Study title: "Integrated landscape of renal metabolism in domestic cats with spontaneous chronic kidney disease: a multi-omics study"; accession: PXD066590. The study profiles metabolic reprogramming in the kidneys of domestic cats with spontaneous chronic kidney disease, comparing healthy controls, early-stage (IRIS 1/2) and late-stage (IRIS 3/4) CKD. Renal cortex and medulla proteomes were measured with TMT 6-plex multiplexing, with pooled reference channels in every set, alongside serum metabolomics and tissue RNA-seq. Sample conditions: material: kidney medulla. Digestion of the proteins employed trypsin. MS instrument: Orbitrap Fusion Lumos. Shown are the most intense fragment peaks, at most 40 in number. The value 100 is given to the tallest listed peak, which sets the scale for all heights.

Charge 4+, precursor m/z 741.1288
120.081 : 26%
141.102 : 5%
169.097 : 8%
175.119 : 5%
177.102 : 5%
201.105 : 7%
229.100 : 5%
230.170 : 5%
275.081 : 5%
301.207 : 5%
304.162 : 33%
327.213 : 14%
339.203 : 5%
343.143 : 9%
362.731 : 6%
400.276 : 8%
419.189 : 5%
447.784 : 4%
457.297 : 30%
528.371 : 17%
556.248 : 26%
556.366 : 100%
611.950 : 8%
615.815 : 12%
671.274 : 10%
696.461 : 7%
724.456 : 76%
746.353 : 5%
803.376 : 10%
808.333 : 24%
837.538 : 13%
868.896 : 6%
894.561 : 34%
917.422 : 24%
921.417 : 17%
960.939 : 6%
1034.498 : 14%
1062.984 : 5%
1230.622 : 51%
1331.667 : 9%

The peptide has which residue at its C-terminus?
Arginine [R].

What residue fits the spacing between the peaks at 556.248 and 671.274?
The residue matching the gap of 115.026 is aspartate (D), residue mass 115.027.

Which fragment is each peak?
175.119 -> y1, 304.162 -> y2, 419.189 -> y3, 556.248 -> y4, 671.274 -> y5, 808.333 -> y6, 921.417 -> y7, 1034.498 -> y8, 1230.622 -> y10, 615.815 -> y10++, 1331.667 -> y11, 746.353 -> y12++, 803.376 -> y13++, 868.896 -> y14++, 917.422 -> y15++, 611.950 -> y15+++, 960.939 -> y16++, 1062.984 -> y18++, 301.207 -> b1, 400.276 -> b2, 457.297 -> b3, 556.366 -> b4, 724.456 -> b6, 837.538 -> b7, 894.561 -> b8, 528.371 -> a4, 696.461 -> a6, 141.102 -> internal PA-CO, 169.097 -> internal PA, 201.105 -> internal PM-CO, 229.100 -> internal PM, 275.081 -> internal NC(+57.02), 339.203 -> internal PALG, 343.143 -> internal PMN, 120.081 -> imm(F), 230.170 -> cleaved tag

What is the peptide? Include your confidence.
(+229.16)-AVGVPALGFSPMNC(+57.02)TPVLLHDHDER
Certainty: 0.99

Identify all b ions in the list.
b1, b2, b3, b4, b6, b7 and b8.

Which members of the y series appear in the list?
y1, y2, y3, y4, y5, y6, y7, y8, y10, y11, y12, y13, y14, y15, y16 and y18.